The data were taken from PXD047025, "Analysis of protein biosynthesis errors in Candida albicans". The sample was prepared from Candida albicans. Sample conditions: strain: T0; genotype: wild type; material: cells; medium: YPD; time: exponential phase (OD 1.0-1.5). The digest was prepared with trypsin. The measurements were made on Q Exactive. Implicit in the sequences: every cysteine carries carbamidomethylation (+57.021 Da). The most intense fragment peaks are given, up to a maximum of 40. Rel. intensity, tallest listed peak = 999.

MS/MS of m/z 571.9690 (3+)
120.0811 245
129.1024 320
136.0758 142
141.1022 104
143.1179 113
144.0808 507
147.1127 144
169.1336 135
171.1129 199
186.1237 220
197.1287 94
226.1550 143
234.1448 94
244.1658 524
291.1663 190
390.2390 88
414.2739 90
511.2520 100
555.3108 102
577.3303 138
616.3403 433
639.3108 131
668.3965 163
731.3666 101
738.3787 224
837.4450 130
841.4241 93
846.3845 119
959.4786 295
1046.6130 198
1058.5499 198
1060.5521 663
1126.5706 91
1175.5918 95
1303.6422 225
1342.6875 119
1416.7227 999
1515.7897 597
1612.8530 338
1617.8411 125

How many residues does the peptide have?
Its length is 15 residues.

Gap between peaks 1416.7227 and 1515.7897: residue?
Subtraction gives 99.0670, which matches the residue mass of valine (V) (99.0684).

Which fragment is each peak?
129.1024 y1-H2O
147.1127 y1
169.1336 int(PV-CO)
171.1129 a2
197.1287 int(PV)
234.1448 y2
291.1663 y3
390.2390 y4
1060.5521 y9
1303.6422 y11
1416.7227 y12
1515.7897 y13
1612.8530 y14

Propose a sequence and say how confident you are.
TPVLQDVRNDWVGSK - 99%

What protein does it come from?
Ribosome assembly factor mrt4 (MRT4, Q5AC00), residues 50 to 64.

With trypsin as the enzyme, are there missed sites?
Missed cleavages: 1; C-terminal to R8.